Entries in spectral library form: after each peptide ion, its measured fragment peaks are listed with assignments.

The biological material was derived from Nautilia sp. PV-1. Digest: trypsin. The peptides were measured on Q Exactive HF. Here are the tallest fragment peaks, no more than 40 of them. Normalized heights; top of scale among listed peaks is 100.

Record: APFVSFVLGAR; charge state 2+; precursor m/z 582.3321
120.081=32(immonium F)  129.102=2  136.076=6
141.102=26(a2)  147.113=3  169.097=28(b2)
175.119=8(y1)  199.180=2  217.133=22(int PF-CO)
219.149=11(int FV-CO)  228.134=2  235.108=3(int SF)
242.148=2(int LGA)  245.128=26(int PF)  247.144=3(int FV)
298.155=3(b3-H2O)  303.177=7(y3)  316.165=24(b3)
334.176=6(int FVS)  344.197=9(int PFV)  387.238=11(a4)
399.235=3(y4-NH3)  415.232=3(b4)  416.261=10(y4)
515.326=12(y5)  546.813=4(y10++)  662.398=20(y6)
749.429=100(y7)  749.505=4  848.497=53(y8)
995.566=60(y9)
Probability: 99%

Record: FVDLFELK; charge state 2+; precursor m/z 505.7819
110.071=3  120.076=4  120.081=100(immonium F)
129.102=14(y1-H2O)  130.086=3(y1-NH3)  136.076=9
147.113=12(y1)  149.045=4  167.056=3
175.119=4  201.123=11(int DL-CO)  219.137=3
219.149=67(a2)  229.118=10(int DL)  247.144=9(b2)
250.155=4  260.197=17(y2)  277.118=21(int FE)
299.061=4  301.059=10  331.165=3
371.227=5(y3-H2O)  376.186=12(int DLF)  389.238=3(y3)
390.203=4(int LFE)  417.034=5  418.994=15
536.307=10(y4)  649.391=8(y5)  706.592=3
764.418=35(y6)  863.487=4(y7)
Probability: 99%

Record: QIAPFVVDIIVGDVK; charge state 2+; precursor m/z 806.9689
110.807=15  120.080=22(immonium F)  129.102=16(y1-H2O)
196.144=26  197.128=33  214.154=100(a2)
216.025=66  216.042=62  216.052=57
224.139=18(b2-H2O)  225.122=18(b2-NH3)  242.149=59(b2)
245.128=34(int PF)  246.180=29(y2)  295.175=27(b3-H2O)
313.186=59(b3)  344.197=20(int PFV)  517.298=20(y5)
742.409=20  858.487=26(y8)  957.556=30(y9)
1056.627=26(y10)  1121.456=18  1300.741=82(y12)
1371.781=59(y13)
Probability: 99%